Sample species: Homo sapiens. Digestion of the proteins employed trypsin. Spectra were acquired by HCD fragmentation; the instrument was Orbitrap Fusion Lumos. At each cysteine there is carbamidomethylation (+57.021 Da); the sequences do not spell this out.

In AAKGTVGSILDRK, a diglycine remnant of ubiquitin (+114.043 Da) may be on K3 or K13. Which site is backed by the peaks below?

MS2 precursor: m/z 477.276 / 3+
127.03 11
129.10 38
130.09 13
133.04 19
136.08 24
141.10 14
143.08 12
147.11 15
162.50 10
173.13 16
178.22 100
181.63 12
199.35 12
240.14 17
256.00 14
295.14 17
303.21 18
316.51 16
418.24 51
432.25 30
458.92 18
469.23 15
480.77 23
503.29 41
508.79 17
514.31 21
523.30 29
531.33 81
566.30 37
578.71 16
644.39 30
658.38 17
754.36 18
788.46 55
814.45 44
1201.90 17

The signal assigned to y3 at 418.24, y4 at 531.33 and y7 at 788.46 is compatible with K3 and not with K13. K3 bears the modification, and the peptide is AAK(gg)GTVGSILDRK.

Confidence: 0.99
Peak identities: {"129.10": "y1-H2O", "130.09": "y1-NH3", "143.08": "b2", "147.11": "y1", "303.21": "y2", "418.24": "y3", "514.31": "y4-NH3", "523.30": "y10++", "531.33": "y4", "788.46": "y7"}